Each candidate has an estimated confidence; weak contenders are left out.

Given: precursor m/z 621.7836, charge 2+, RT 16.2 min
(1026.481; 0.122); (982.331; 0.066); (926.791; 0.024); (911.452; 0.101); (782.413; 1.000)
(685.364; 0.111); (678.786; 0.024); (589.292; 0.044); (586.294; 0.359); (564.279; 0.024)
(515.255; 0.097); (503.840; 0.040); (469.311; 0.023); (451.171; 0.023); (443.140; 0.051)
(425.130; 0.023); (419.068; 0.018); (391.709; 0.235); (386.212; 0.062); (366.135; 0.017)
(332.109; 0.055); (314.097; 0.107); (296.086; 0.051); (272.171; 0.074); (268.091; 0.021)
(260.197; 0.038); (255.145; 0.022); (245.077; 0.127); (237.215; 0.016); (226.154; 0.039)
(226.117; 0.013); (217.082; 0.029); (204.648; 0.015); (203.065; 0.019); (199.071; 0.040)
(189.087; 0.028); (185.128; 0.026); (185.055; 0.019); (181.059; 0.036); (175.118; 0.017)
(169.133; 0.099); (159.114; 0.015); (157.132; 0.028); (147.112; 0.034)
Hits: {"ESDEPVAENPR": 0.99}
Mods: none | Monoisotopic mass: 1241.5524 Da | Explained intensity: 78% | Bond coverage: 9 of 10 | Precursor neutral mass: 1241.553 Da | Residues whose order the peaks leave open: E1-S2
Explained peaks:
y1: 175.118
int(SD-H2O): 185.055
a2: 189.087
b2-H2O: 199.071
int(SD): 203.065
b2: 217.082
int(DE): 245.077
y2-NH3: 255.145
y2: 272.171
b3-H2O: 314.097
b3: 332.109
y3: 386.212
y7++: 391.709
b4-H2O: 443.140
y4: 515.255
y5: 586.294
y6: 685.364
y7: 782.413
y8: 911.452
y9: 1026.481

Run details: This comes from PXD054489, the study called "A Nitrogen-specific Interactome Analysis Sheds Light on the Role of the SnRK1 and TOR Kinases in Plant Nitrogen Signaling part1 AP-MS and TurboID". The sample material stems from Arabidopsis thaliana. Experimental condition: strain: PSB-D cell culture; material: cell suspension culture cells. Proteins were digested with trypsin. MS/MS acquired on Q Exactive.